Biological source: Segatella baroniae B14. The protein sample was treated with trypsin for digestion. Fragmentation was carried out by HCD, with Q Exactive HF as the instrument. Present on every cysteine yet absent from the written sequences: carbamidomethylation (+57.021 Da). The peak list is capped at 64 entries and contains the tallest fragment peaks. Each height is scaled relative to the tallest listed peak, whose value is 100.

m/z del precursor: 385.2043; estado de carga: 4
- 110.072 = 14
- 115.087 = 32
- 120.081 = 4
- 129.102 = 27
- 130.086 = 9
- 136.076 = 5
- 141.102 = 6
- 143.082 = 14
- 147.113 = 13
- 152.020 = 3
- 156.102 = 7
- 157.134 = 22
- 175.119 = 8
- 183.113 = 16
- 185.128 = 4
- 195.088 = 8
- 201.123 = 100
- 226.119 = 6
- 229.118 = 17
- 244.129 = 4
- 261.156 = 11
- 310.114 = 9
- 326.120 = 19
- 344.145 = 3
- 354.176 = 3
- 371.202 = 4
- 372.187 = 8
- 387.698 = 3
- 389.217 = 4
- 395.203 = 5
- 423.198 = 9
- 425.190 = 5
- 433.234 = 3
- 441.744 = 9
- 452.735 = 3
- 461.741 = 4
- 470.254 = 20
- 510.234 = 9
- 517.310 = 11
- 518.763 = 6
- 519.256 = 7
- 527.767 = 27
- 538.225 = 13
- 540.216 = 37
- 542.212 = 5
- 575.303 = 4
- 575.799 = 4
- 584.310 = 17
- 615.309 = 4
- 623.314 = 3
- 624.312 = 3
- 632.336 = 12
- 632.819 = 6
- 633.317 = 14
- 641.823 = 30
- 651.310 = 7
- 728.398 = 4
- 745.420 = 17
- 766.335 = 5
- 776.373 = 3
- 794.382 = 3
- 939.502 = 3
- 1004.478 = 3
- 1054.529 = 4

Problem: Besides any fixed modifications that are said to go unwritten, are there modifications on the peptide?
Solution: No modification to report.

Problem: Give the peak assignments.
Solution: {"110.072": "immonium H", "115.087": "a2", "129.102": "y1-H2O", "130.086": "y1-NH3", "143.082": "b2", "147.113": "y1", "157.134": "internal-AL-CO", "185.128": "internal-AL", "195.088": "internal-GH", "201.123": "internal-LD-CO", "229.118": "internal-LD", "244.129": "y2-NH3", "261.156": "y2", "310.114": "internal-DGH", "344.145": "internal-DLD", "371.202": "y3-H2O", "372.187": "y3-NH3", "389.217": "y3", "423.198": "internal-LDGH", "433.234": "y7-NH3^2+", "441.744": "y7^2+", "461.741": "y8-NH3^2+", "470.254": "y8^2+", "517.310": "y4", "518.763": "y9-H2O^2+", "519.256": "y9-NH3^2+", "527.767": "y9^2+", "575.303": "b11^2+", "575.799": "y10-NH3^2+", "584.310": "y10^2+", "615.309": "y5-NH3", "632.336": "y5", "632.819": "y11-H2O^2+", "641.823": "y11^2+", "728.398": "y6-NH3", "745.420": "y6", "939.502": "y8", "1054.529": "y9"}

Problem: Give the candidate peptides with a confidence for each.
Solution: {"AALDLDGHLDKQNK": 0.99}

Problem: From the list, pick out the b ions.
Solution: b2 and b11.

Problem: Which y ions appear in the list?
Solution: y1, y2, y3, y4, y5, y6, y7, y8, y9, y10 and y11.

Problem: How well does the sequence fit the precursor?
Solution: -1.0 ppm, based on a calculated m/z of 385.2047.